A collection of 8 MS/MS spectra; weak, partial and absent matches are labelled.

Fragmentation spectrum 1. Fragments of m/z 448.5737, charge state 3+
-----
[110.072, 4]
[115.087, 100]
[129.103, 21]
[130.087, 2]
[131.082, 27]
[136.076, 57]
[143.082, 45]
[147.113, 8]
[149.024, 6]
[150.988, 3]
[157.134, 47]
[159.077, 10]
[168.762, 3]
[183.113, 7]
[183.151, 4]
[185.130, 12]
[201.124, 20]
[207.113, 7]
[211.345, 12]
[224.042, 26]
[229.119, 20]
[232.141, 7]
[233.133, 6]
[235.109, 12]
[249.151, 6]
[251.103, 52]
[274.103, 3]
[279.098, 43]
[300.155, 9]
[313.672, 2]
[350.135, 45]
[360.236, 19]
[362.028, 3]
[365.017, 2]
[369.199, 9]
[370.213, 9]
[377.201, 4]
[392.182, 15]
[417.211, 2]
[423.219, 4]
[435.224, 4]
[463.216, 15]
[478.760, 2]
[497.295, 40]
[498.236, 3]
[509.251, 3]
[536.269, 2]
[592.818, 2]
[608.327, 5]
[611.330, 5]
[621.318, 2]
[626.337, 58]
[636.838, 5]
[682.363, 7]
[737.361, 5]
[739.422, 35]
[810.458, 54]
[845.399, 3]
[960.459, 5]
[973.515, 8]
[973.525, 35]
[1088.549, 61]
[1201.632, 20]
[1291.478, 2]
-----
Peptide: AAIDYAIEHGRK (99%)
Calculated mass: 1342.6993 Da | Precursor error: -0.1 ppm | Bond coverage: 10 of 11 | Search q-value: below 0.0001 | Source protein: Isocitrate dehydrogenase [NADP] (icd, P39126) | Taxon: Bacillus subtilis | Precursor neutral mass: 1342.699 Da | Order not fixed by the main ion series: G10-R11
Peak annotations:
-----
[110.072, 4] [immonium H]
[115.087, 100] [a2+]
[129.103, 21] [y1-H2O+]
[130.087, 2] [y1-NH3+]
[131.082, 27] [unassigned]
[136.076, 57] [immonium Y]
[143.082, 45] [b2+]
[147.113, 8] [y1+]
[149.024, 6] [unassigned]
[150.988, 3] [unassigned]
[157.134, 47] [int. AI-CO]
[159.077, 10] [unassigned]
[168.762, 3] [unassigned]
[183.113, 7] [unassigned]
[183.151, 4] [unassigned]
[185.130, 12] [int. AI]
[201.124, 20] [int. ID-CO]
[207.113, 7] [int. YA-CO]
[211.345, 12] [unassigned]
[224.042, 26] [unassigned]
[229.119, 20] [int. ID]
[232.141, 7] [unassigned]
[233.133, 6] [unassigned]
[235.109, 12] [int. YA]
[249.151, 6] [y4++]
[251.103, 52] [int. DY-CO]
[274.103, 3] [unassigned]
[279.098, 43] [int. DY]
[300.155, 9] [int. AID]
[313.672, 2] [y5++]
[350.135, 45] [int. DYA]
[360.236, 19] [y3+]
[362.028, 3] [unassigned]
[365.017, 2] [unassigned]
[369.199, 9] [unassigned]
[370.213, 9] [y6++]
[377.201, 4] [unassigned]
[392.182, 15] [int. IDY]
[417.211, 2] [unassigned]
[423.219, 4] [unassigned]
[435.224, 4] [unassigned]
[463.216, 15] [int. AIDY]
[478.760, 2] [unassigned]
[497.295, 40] [y4+]
[498.236, 3] [unassigned]
[509.251, 3] [unassigned]
[536.269, 2] [y9-NH3++]
[592.818, 2] [unassigned]
[608.327, 5] [y5-H2O+]
[611.330, 5] [unassigned]
[621.318, 2] [unassigned]
[626.337, 58] [y5+]
[636.838, 5] [y11++]
[682.363, 7] [unassigned]
[737.361, 5] [unassigned]
[739.422, 35] [y6+]
[810.458, 54] [y7+]
[845.399, 3] [unassigned]
[960.459, 5] [unassigned]
[973.515, 8] [unassigned]
[973.525, 35] [y8+]
[1088.549, 61] [y9+]
[1201.632, 20] [y10+]
[1291.478, 2] [unassigned]
-----

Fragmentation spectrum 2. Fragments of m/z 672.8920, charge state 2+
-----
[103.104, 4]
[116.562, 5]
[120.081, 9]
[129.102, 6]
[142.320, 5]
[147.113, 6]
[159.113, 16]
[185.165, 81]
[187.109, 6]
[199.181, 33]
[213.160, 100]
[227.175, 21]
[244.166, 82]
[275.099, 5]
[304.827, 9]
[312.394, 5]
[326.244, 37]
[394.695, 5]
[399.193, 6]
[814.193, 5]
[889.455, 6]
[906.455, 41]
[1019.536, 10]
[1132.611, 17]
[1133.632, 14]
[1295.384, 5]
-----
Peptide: VILLASLFEDPK (90%)
Calculated mass: 1343.7701 Da | Precursor error: -0.5 ppm | Bond coverage: 5 of 11 | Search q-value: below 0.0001 | Source protein: Type II methyltransferase M2.BsuMI (ydiP, O34680) | Taxon: Bacillus subtilis | Precursor neutral mass: 1343.769 Da | Order not fixed by the main ion series: V1-I2, A5-D10
Peak annotations:
-----
[103.104, 4] [unassigned]
[116.562, 5] [unassigned]
[120.081, 9] [immonium F]
[129.102, 6] [y1-H2O+]
[142.320, 5] [unassigned]
[147.113, 6] [y1+]
[159.113, 16] [unassigned]
[185.165, 81] [a2+]
[187.109, 6] [unassigned]
[199.181, 33] [int. IL-CO]
[213.160, 100] [b2+]
[227.175, 21] [int. IL]
[244.166, 82] [y2+]
[275.099, 5] [unassigned]
[304.827, 9] [unassigned]
[312.394, 5] [unassigned]
[326.244, 37] [b3+]
[394.695, 5] [unassigned]
[399.193, 6] [unassigned]
[814.193, 5] [unassigned]
[889.455, 6] [unassigned]
[906.455, 41] [y8+]
[1019.536, 10] [y9+]
[1132.611, 17] [unassigned]
[1133.632, 14] [unassigned]
[1295.384, 5] [unassigned]
-----

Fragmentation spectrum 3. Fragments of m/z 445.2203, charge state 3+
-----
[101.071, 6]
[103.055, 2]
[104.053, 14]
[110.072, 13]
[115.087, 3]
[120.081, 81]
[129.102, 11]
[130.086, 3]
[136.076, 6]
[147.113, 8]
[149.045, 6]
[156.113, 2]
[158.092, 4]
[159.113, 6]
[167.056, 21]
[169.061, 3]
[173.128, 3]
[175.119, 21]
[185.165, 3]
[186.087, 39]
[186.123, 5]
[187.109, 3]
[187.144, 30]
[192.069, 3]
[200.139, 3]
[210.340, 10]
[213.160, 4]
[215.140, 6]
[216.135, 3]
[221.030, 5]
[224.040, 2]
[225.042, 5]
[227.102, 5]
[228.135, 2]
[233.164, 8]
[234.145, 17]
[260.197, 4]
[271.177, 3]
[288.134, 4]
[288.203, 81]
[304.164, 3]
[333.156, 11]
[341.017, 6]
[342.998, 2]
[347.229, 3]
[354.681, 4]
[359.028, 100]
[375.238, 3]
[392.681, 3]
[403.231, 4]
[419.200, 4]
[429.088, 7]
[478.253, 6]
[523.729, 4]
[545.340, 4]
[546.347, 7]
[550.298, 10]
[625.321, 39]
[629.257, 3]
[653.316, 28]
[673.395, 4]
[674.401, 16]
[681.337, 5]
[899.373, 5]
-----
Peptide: FDRPHMFDIR (99%)
Calculated mass: 1332.6397 Da | Precursor error: -0.5 ppm | Bond coverage: 6 of 9 | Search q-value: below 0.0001 | Source protein: Putative cytochrome P450 YjiB (yjiB, O34374) | Taxon: Bacillus subtilis | Precursor neutral mass: 1332.639 Da | Order not fixed by the main ion series: F1-R3, P4-H5
Peak annotations:
-----
[101.071, 6] [unassigned]
[103.055, 2] [unassigned]
[104.053, 14] [immonium M]
[110.072, 13] [immonium H]
[115.087, 3] [unassigned]
[120.081, 81] [immonium F]
[129.102, 11] [unassigned]
[130.086, 3] [unassigned]
[136.076, 6] [unassigned]
[147.113, 8] [unassigned]
[149.045, 6] [unassigned]
[156.113, 2] [unassigned]
[158.092, 4] [y1-NH3+]
[159.113, 6] [unassigned]
[167.056, 21] [unassigned]
[169.061, 3] [unassigned]
[173.128, 3] [unassigned]
[175.119, 21] [y1+]
[185.165, 3] [unassigned]
[186.087, 39] [unassigned]
[186.123, 5] [unassigned]
[187.109, 3] [unassigned]
[187.144, 30] [unassigned]
[192.069, 3] [unassigned]
[200.139, 3] [unassigned]
[210.340, 10] [unassigned]
[213.160, 4] [unassigned]
[215.140, 6] [unassigned]
[216.135, 3] [unassigned]
[221.030, 5] [unassigned]
[224.040, 2] [unassigned]
[225.042, 5] [unassigned]
[227.102, 5] [unassigned]
[228.135, 2] [unassigned]
[233.164, 8] [unassigned]
[234.145, 17] [unassigned]
[260.197, 4] [unassigned]
[271.177, 3] [y2-NH3+]
[288.134, 4] [unassigned]
[288.203, 81] [y2+]
[304.164, 3] [unassigned]
[333.156, 11] [unassigned]
[341.017, 6] [unassigned]
[342.998, 2] [unassigned]
[347.229, 3] [unassigned]
[354.681, 4] [unassigned]
[359.028, 100] [unassigned]
[375.238, 3] [unassigned]
[392.681, 3] [b6++]
[403.231, 4] [y3+]
[419.200, 4] [b3+]
[429.088, 7] [unassigned]
[478.253, 6] [unassigned]
[523.729, 4] [b8++]
[545.340, 4] [unassigned]
[546.347, 7] [unassigned]
[550.298, 10] [y4+]
[625.321, 39] [a5+]
[629.257, 3] [unassigned]
[653.316, 28] [b5+]
[673.395, 4] [unassigned]
[674.401, 16] [unassigned]
[681.337, 5] [y5+]
[899.373, 5] [unassigned]
-----

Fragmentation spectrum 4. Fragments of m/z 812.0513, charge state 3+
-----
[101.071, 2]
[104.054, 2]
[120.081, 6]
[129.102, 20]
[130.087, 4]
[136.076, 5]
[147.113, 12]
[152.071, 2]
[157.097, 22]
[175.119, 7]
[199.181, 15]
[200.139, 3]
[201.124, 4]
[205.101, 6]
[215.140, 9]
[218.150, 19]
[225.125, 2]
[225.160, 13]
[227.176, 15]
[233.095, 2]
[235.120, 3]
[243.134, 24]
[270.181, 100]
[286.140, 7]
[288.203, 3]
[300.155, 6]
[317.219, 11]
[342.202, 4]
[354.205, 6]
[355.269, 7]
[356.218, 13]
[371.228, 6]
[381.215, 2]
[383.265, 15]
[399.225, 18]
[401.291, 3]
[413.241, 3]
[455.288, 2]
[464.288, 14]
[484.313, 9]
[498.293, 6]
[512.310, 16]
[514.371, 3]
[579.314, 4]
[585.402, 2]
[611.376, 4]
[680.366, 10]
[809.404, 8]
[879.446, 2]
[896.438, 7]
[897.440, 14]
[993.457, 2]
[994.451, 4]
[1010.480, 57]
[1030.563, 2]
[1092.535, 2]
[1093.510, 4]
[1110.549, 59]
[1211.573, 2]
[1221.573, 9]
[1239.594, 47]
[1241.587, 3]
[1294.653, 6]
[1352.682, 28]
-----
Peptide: TMPHPGFPTDM(+15.99)QSQM(+15.99)MALLLR (35%); alternatively TMPHPGFPTDM(+15.99)QSQMM(+15.99)ALLLR (25%); alternatively TMPHPGFPTDMQSQM(+15.99)M(+15.99)ALLLR (25%)
Localization is not certain.
Source protein: UDP-N-acetylglucosamine 1-carboxyvinyltransferase 1 (murAA, P70965) | Taxon: Bacillus subtilis | Precursor neutral mass: 2433.132 Da
Peak annotations for the first candidate:
-----
[101.071, 2] [immonium Q]
[104.054, 2] [immonium M]
[120.081, 6] [immonium F]
[129.102, 20] [unassigned]
[130.087, 4] [unassigned]
[136.076, 5] [unassigned]
[147.113, 12] [unassigned]
[152.071, 2] [unassigned]
[157.097, 22] [unassigned]
[175.119, 7] [y1+]
[199.181, 15] [unassigned]
[200.139, 3] [unassigned]
[201.124, 4] [unassigned]
[205.101, 6] [a2+]
[215.140, 9] [unassigned]
[218.150, 19] [unassigned]
[225.125, 2] [unassigned]
[225.160, 13] [unassigned]
[227.176, 15] [unassigned]
[233.095, 2] [b2+]
[235.120, 3] [unassigned]
[243.134, 24] [unassigned]
[270.181, 100] [unassigned]
[286.140, 7] [unassigned]
[288.203, 3] [y2+]
[300.155, 6] [unassigned]
[317.219, 11] [unassigned]
[342.202, 4] [unassigned]
[354.205, 6] [unassigned]
[355.269, 7] [unassigned]
[356.218, 13] [unassigned]
[371.228, 6] [unassigned]
[381.215, 2] [unassigned]
[383.265, 15] [unassigned]
[399.225, 18] [unassigned]
[401.291, 3] [y3+]
[413.241, 3] [unassigned]
[455.288, 2] [unassigned]
[464.288, 14] [unassigned]
[484.313, 9] [unassigned]
[498.293, 6] [unassigned]
[512.310, 16] [unassigned]
[514.371, 3] [y4+]
[579.314, 4] [unassigned]
[585.402, 2] [y5+]
[611.376, 4] [unassigned]
[680.366, 10] [unassigned]
[809.404, 8] [unassigned]
[879.446, 2] [unassigned]
[896.438, 7] [unassigned]
[897.440, 14] [unassigned]
[993.457, 2] [unassigned]
[994.451, 4] [unassigned]
[1010.480, 57] [unassigned]
[1030.563, 2] [unassigned]
[1092.535, 2] [unassigned]
[1093.510, 4] [unassigned]
[1110.549, 59] [unassigned]
[1211.573, 2] [unassigned]
[1221.573, 9] [unassigned]
[1239.594, 47] [unassigned]
[1241.587, 3] [unassigned]
[1294.653, 6] [unassigned]
[1352.682, 28] [unassigned]
-----

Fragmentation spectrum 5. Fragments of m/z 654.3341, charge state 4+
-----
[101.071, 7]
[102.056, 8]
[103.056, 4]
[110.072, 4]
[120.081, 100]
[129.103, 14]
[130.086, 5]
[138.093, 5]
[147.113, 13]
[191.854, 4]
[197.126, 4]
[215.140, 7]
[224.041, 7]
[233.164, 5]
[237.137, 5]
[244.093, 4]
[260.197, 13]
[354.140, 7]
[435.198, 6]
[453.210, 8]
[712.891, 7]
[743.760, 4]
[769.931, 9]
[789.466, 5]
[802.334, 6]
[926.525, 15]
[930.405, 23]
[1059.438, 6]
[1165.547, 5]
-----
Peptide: ESHVSFDQFLEQAAVHSTELVLK (90%)
Calculated mass: 2613.3075 Da | Precursor error: -0.1 ppm | Bond coverage: 9 of 22 | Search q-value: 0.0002 | Source protein: 5'-methylthioadenosine/S-adenosylhomocysteine nucleosidase (mtnN, O32028) | Taxon: Bacillus subtilis | Precursor neutral mass: 2613.307 Da | Order not fixed by the main ion series: E1-H3, S5-D7, F9-L10, E11-V15, S17-V21
Peak annotations:
-----
[101.071, 7] [immonium Q]
[102.056, 8] [a1+]
[103.056, 4] [unassigned]
[110.072, 4] [immonium H]
[120.081, 100] [immonium F]
[129.103, 14] [y1-H2O+]
[130.086, 5] [y1-NH3+]
[138.093, 5] [unassigned]
[147.113, 13] [y1+]
[191.854, 4] [unassigned]
[197.126, 4] [unassigned]
[215.140, 7] [unassigned]
[224.041, 7] [unassigned]
[233.164, 5] [unassigned]
[237.137, 5] [int. HV]
[244.093, 4] [int. DQ]
[260.197, 13] [y2+]
[354.140, 7] [b3+]
[435.198, 6] [b4-H2O+]
[453.210, 8] [b4+]
[712.891, 7] [y13++]
[743.760, 4] [unassigned]
[769.931, 9] [unassigned]
[789.466, 5] [y7+]
[802.334, 6] [b7+]
[926.525, 15] [y8+]
[930.405, 23] [b8+]
[1059.438, 6] [b9-H2O+]
[1165.547, 5] [unassigned]
-----

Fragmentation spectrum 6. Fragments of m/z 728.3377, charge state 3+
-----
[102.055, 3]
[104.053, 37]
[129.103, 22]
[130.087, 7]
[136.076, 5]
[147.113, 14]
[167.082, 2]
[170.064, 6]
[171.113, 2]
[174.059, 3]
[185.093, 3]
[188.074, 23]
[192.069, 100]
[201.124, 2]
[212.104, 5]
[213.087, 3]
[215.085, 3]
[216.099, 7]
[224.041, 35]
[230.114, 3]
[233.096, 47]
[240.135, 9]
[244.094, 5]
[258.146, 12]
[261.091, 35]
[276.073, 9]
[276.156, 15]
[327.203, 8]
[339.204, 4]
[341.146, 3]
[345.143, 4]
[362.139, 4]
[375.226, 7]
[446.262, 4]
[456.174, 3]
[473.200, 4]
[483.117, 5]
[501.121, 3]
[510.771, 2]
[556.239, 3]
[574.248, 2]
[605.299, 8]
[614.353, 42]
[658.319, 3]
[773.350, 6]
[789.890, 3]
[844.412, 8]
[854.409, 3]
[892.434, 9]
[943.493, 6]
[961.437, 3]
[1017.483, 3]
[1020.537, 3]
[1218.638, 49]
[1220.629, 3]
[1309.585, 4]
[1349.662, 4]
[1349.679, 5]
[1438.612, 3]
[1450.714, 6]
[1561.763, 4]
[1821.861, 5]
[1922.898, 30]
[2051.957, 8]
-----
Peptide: METNEQTMPTKYDPAAVEK (99%)
Calculated mass: 2181.9922 Da | Precursor error: -0.4 ppm | Bond coverage: 15 of 18 | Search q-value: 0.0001 | Source protein: Valine--tRNA ligase (valS, Q05873) | Taxon: Bacillus subtilis | Precursor neutral mass: 2181.991 Da | Order not fixed by the main ion series: P9-T10, Y12-D13, P14-A15
Peak annotations:
-----
[102.055, 3] [immonium E]
[104.053, 37] [immonium M]
[129.103, 22] [y1-H2O+]
[130.087, 7] [y1-NH3+]
[136.076, 5] [immonium Y]
[147.113, 14] [y1+]
[167.082, 2] [unassigned]
[170.064, 6] [unassigned]
[171.113, 2] [int. AV]
[174.059, 3] [unassigned]
[185.093, 3] [int. DP-CO]
[188.074, 23] [unassigned]
[192.069, 100] [unassigned]
[201.124, 2] [unassigned]
[212.104, 5] [int. QT-H2O]
[213.087, 3] [int. DP]
[215.085, 3] [unassigned]
[216.099, 7] [int. TN]
[224.041, 35] [unassigned]
[230.114, 3] [int. QT]
[233.096, 47] [a2+]
[240.135, 9] [int. PAA]
[244.094, 5] [int. NE]
[258.146, 12] [y2-H2O+]
[261.091, 35] [b2+]
[276.073, 9] [unassigned]
[276.156, 15] [y2+]
[327.203, 8] [int. PTK]
[339.204, 4] [int. PAAV]
[341.146, 3] [unassigned]
[345.143, 4] [int. ETN]
[362.139, 4] [b3+]
[375.226, 7] [y3+]
[446.262, 4] [y4+]
[456.174, 3] [unassigned]
[473.200, 4] [int. TNEQ]
[483.117, 5] [unassigned]
[501.121, 3] [unassigned]
[510.771, 2] [y9++]
[556.239, 3] [unassigned]
[574.248, 2] [unassigned]
[605.299, 8] [unassigned]
[614.353, 42] [y6+]
[658.319, 3] [unassigned]
[773.350, 6] [unassigned]
[789.890, 3] [y14++]
[844.412, 8] [unassigned]
[854.409, 3] [y15++]
[892.434, 9] [y8+]
[943.493, 6] [unassigned]
[961.437, 3] [unassigned]
[1017.483, 3] [y18-H2O++]
[1020.537, 3] [y9+]
[1218.638, 49] [y11+]
[1220.629, 3] [unassigned]
[1309.585, 4] [unassigned]
[1349.662, 4] [unassigned]
[1349.679, 5] [y12+]
[1438.612, 3] [unassigned]
[1450.714, 6] [y13+]
[1561.763, 4] [y14-NH3+]
[1821.861, 5] [y16+]
[1922.898, 30] [y17+]
[2051.957, 8] [y18+]
-----

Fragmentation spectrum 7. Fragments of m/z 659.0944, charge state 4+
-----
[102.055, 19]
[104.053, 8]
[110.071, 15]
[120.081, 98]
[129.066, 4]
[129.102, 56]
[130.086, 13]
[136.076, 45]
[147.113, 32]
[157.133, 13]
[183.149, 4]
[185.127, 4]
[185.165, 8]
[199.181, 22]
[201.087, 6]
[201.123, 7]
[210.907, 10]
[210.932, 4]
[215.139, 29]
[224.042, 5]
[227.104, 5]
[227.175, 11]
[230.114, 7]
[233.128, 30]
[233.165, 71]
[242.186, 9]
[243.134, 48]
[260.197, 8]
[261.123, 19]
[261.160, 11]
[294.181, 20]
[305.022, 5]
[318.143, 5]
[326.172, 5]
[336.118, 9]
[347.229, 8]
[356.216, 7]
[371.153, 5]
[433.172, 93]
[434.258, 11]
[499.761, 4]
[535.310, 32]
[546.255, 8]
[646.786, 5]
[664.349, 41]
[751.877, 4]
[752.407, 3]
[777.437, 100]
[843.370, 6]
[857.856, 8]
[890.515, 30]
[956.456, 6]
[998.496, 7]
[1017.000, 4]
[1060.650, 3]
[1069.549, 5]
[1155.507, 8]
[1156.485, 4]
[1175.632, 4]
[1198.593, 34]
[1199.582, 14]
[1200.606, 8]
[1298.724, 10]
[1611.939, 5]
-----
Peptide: LEIKPSADSGAEPYGDLIIETSSLK (99%)
Calculated mass: 2632.3483 Da | Precursor error: +0.1 ppm | Bond coverage: 14 of 24 | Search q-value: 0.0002 | Source protein: 3-phosphoshikimate 1-carboxyvinyltransferase (aroA, P20691) | Taxon: Bacillus subtilis | Precursor neutral mass: 2632.348 Da | Order not fixed by the main ion series: L1-E2, K4-G10, P13-Y14, G15-L17
Peak annotations:
-----
[102.055, 19] [immonium E]
[104.053, 8] [unassigned]
[110.071, 15] [unassigned]
[120.081, 98] [unassigned]
[129.066, 4] [int. GA]
[129.102, 56] [y1-H2O+]
[130.086, 13] [y1-NH3+]
[136.076, 45] [immonium Y]
[147.113, 32] [y1+]
[157.133, 13] [unassigned]
[183.149, 4] [unassigned]
[185.127, 4] [unassigned]
[185.165, 8] [unassigned]
[199.181, 22] [int. LI-CO]
[201.087, 6] [int. AE]
[201.123, 7] [int. SL]
[210.907, 10] [unassigned]
[210.932, 4] [unassigned]
[215.139, 29] [a2+]
[224.042, 5] [unassigned]
[227.104, 5] [int. EP]
[227.175, 11] [int. LI]
[230.114, 7] [unassigned]
[233.128, 30] [int. PY-CO]
[233.165, 71] [unassigned]
[242.186, 9] [y2-H2O+]
[243.134, 48] [b2+]
[260.197, 8] [y2+]
[261.123, 19] [int. PY]
[261.160, 11] [unassigned]
[294.181, 20] [unassigned]
[305.022, 5] [unassigned]
[318.143, 5] [int. PYG]
[326.172, 5] [unassigned]
[336.118, 9] [int. YGD]
[347.229, 8] [y3+]
[356.216, 7] [b3+]
[371.153, 5] [int. PSAD]
[433.172, 93] [int. PYGD]
[434.258, 11] [y4+]
[499.761, 4] [b10++]
[535.310, 32] [y5+]
[546.255, 8] [int. PYGDL]
[646.786, 5] [unassigned]
[664.349, 41] [y6+]
[751.877, 4] [unassigned]
[752.407, 3] [unassigned]
[777.437, 100] [y7+]
[843.370, 6] [unassigned]
[857.856, 8] [unassigned]
[890.515, 30] [y8+]
[956.456, 6] [unassigned]
[998.496, 7] [b10+]
[1017.000, 4] [unassigned]
[1060.650, 3] [unassigned]
[1069.549, 5] [b11+]
[1155.507, 8] [unassigned]
[1156.485, 4] [unassigned]
[1175.632, 4] [y11+]
[1198.593, 34] [b12+]
[1199.582, 14] [unassigned]
[1200.606, 8] [unassigned]
[1298.724, 10] [unassigned]
[1611.939, 5] [unassigned]
-----

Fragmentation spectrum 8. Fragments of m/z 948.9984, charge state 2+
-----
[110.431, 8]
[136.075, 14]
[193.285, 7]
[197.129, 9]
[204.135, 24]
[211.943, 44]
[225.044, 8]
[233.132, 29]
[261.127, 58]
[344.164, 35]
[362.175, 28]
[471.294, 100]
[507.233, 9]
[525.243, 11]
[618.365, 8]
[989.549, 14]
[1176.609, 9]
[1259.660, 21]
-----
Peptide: M(+15.99)LTYIGNVTVNGFPGIGK (90%)
Calculated mass: 1895.9815 Da | Precursor error: +0.4 ppm | Bond coverage: 8 of 17 | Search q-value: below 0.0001 | Source protein: Pyruvate carboxylase (pyc, Q9KWU4) | Taxon: Bacillus subtilis | Precursor neutral mass: 1895.982 Da | Order not fixed by the main ion series: M1-L2, G6-V8, T9-G12, P14-I16, G17-K18
Peak annotations:
-----
[110.431, 8] [unassigned]
[136.075, 14] [immonium Y]
[193.285, 7] [unassigned]
[197.129, 9] [b2-CH4SO+]
[204.135, 24] [y2+]
[211.943, 44] [unassigned]
[225.044, 8] [unassigned]
[233.132, 29] [a2+]
[261.127, 58] [b2+]
[344.164, 35] [b3-H2O+]
[362.175, 28] [b3+]
[471.294, 100] [y5+]
[507.233, 9] [b4-H2O+]
[525.243, 11] [b4+]
[618.365, 8] [y6+]
[989.549, 14] [y10+]
[1176.609, 9] [unassigned]
[1259.660, 21] [y13+]
-----

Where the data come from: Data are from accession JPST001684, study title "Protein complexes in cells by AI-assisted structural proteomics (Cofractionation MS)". The material is from Bacillus subtilis subsp. subtilis str. 168. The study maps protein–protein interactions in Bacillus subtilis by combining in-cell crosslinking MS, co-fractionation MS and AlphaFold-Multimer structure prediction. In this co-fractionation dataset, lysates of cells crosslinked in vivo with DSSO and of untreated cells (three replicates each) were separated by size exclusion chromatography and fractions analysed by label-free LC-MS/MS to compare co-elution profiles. Digestion of the proteins employed trypsin. Acquired on Q Exactive.